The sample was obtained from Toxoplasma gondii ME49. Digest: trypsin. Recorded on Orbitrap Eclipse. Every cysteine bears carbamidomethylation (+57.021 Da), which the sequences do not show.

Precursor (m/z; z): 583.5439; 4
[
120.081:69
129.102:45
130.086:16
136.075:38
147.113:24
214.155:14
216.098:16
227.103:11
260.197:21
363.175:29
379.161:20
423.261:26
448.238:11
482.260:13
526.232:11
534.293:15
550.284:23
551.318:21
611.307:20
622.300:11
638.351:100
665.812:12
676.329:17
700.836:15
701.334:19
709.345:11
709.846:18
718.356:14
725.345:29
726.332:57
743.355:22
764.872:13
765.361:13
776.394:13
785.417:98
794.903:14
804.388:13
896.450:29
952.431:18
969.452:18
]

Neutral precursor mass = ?
2330.146 Da. Working: subtract the proton mass 1.00728 from the m/z, then multiply by 4.

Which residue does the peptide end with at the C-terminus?
Lysine (K)

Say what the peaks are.
immonium F at 120.08, y1-H2O at 129.10, y1-NH3 at 130.09, immonium Y at 136.08, y1 at 147.11, a2 at 214.16, int. SQ at 216.10, int. PE at 227.10, y2 at 260.20, b6-H2O++ at 363.18, int. SQY at 379.16, y3 at 423.26, y7-H2O++ at 448.24, b4-NH3 at 482.26, int. FSQY at 526.23, y4-NH3 at 534.29, y4 at 551.32, b5-NH3 at 611.31, b10-NH3++ at 622.30, y5 at 638.35, b11-NH3++ at 665.81, int. PEKYSA at 676.33, b12-H2O++ at 700.84, b12-NH3++ at 701.33, b12++ at 709.85, b6-H2O at 725.35, b6-NH3 at 726.33, b6 at 743.36, b13-H2O++ at 764.87, b13-NH3++ at 765.36, y6 at 785.42, y13++ at 794.90, y7-NH3 at 896.45, b8-NH3 at 952.43, b8 at 969.45

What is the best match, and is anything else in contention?
QLKEEDPEKYSAQFSQYIK (0.99)

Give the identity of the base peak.
m/z 638.351 corresponds to y5, i.e. the last 5 residues (SQYIK), charge 1+.

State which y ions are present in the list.
y1, y2, y3, y4, y5, y6 and y13.

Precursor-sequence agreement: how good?
Calculated m/z 583.5430 implies an error of +1.5 ppm.